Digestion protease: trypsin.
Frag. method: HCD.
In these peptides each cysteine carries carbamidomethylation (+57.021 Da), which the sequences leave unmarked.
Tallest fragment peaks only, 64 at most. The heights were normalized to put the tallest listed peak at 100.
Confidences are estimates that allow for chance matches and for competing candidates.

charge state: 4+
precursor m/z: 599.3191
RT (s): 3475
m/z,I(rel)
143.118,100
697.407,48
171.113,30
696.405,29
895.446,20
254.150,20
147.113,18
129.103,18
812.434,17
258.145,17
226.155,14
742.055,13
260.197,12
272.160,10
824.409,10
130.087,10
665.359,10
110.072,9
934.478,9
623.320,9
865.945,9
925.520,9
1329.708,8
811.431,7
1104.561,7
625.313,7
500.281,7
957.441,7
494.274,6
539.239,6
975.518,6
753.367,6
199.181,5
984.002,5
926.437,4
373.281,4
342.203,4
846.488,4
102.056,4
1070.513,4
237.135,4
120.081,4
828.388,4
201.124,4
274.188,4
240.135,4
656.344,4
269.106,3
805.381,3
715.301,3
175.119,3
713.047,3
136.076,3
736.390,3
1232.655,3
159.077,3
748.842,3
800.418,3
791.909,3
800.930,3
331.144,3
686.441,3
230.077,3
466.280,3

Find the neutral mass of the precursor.
2393.247 Da; that is (m/z − 1.00728) times 4.

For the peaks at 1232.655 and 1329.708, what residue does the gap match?
They sit 97.053 apart, and that matches proline (P) (residue mass 97.053).

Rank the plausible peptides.
AVSGIVHMQAAPKEECALEIIK 0.99

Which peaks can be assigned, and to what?
102.056  imm(E)
110.072  imm(H)
129.103  y1-18
130.087  y1-17
143.118  a2
147.113  y1
171.113  b2
226.155  internal-PK
237.135  internal-VH
240.135  b3-18
258.145  b3
260.197  y2
269.106  internal-HM
331.144  internal-MQA
373.281  y3
623.320  y16(3+)
656.344  y17(3+)
665.359  y11(2+)
686.441  y6
713.047  y19(3+)
736.390  y13(2+)
742.055  y20(3+)
791.909  y14-17(2+)
800.418  y14(2+)
865.945  y15(2+)
934.478  y16(2+)
975.518  y8
984.002  y17(2+)
1104.561  y9
1232.655  y10
1329.708  y11

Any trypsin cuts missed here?
1, on the C-terminal side of K13.

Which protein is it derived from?
11-beta-hydroxysteroid dehydrogenase 1 (HSD11B1, P28845), residues 226 to 247.